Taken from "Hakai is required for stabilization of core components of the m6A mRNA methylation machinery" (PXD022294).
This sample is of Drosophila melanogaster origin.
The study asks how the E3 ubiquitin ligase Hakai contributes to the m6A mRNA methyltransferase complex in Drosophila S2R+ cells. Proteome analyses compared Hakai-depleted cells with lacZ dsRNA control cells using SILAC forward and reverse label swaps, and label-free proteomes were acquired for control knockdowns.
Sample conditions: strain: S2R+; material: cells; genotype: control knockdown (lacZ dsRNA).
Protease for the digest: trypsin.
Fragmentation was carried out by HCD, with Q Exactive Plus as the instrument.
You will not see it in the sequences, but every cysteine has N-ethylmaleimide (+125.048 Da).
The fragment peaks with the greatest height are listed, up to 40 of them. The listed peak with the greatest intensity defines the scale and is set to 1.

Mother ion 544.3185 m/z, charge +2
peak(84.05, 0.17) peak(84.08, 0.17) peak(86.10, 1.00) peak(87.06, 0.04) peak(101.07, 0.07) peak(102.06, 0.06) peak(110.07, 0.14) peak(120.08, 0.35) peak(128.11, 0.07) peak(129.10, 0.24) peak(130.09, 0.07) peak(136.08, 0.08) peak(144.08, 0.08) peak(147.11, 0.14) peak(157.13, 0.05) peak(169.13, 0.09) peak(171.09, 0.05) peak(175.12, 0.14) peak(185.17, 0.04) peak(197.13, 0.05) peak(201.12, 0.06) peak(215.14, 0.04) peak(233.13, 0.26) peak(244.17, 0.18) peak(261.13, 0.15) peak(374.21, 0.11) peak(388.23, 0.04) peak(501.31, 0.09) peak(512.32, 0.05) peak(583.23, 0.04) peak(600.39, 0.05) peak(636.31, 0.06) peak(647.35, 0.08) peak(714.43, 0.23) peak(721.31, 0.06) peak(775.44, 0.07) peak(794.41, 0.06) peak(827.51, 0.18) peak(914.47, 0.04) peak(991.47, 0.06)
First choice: M(+15.99)LLNVINVR
Certainty: almost certain, 99%
Calculated monoisotopic mass: 1086.6220 Da | Intensity explained: 48% | Bond coverage: 6 of 8 | Neutral mass: 1086.622 Da | Stretches of unproven order: M1-L2, N7-V8
Annotated peaks: 86.10 is immonium L/I; 87.06 is immonium N; 175.12 is y1; 197.13 is b2-CH4SO; 233.13 is a2; 261.13 is b2; 374.21 is b3; 388.23 is y3; 501.31 is y4; 512.32 is parent-CH4SO²⁺; 600.39 is y5; 714.43 is y6; 827.51 is y7